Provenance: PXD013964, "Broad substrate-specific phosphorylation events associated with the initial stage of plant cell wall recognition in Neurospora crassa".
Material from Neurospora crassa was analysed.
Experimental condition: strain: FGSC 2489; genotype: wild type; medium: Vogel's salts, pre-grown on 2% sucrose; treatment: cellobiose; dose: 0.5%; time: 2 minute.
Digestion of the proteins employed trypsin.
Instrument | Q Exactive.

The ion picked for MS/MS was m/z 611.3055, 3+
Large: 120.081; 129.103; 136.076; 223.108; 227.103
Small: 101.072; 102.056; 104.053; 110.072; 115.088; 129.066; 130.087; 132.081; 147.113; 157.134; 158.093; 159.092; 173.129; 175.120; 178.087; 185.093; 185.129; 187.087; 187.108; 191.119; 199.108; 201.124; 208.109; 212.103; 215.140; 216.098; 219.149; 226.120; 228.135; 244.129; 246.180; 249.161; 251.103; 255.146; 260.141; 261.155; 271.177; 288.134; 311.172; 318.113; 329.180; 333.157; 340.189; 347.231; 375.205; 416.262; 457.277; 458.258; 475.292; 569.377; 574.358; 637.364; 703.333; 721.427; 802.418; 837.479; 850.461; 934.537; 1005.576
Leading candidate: SYIDKNNFEFVQTVK, probability 90%
Modified residues: none; Elemental formula: C84H126N20O26; Monoisotopic mass: 1830.9152 Da; Error: -11.2 ppm; Matched intensity: 55%; Backbone bonds with an ion: 8 of 14; Precursor neutral mass: 1830.895 Da; Residues the ladder does not order: S1-Y2, I3-F8
Peaks accounted for: 147.113 (y1), 246.180 (y2), 347.231 (y3), 475.292 (y4), 574.358 (y5), 721.427 (y6), 850.461 (y7), 251.103 (b2), 129.103 (y1-H2O), 130.087 (y1-NH3), 457.277 (y4-H2O), 458.258 (y4-NH3), 703.333 (b6-H2O), 223.108 (a2), 173.129 (TV-CO internal), 201.124 (TV internal), 228.135 (VQ internal), 244.129 (DK internal), 311.172 (VQT-H2O internal), 329.180 (VQT internal), 375.205 (FVQ internal), 101.072 (immonium Q), 102.056 (immonium E), 120.081 (immonium F), 136.076 (immonium Y)